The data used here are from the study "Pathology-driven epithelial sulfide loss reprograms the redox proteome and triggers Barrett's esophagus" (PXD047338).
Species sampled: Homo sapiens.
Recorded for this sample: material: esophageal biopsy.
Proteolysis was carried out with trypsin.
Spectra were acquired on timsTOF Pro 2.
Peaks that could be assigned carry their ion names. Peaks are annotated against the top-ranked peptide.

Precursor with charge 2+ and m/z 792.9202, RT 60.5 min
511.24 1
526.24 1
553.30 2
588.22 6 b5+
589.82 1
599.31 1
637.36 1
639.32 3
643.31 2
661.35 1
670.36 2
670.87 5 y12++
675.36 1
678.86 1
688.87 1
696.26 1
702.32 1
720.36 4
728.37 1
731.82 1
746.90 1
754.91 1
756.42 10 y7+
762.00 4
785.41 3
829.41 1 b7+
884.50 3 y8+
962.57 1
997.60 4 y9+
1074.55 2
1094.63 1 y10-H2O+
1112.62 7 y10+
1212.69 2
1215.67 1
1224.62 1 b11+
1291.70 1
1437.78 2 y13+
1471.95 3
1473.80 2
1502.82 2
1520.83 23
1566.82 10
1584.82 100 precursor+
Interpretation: M[+15.9949]PEVDLKGPQIDVK [90%]
Mods: oxidation on M1; Formula: C69H117N17O23S; Calculated mass: 1583.8229 Da; Intensity explained: 62%; Bonds covered: 7 of 13; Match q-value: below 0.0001; Protein: Protein AHNAK2 (AHNAK2, Q8IVF2); Organism: Homo sapiens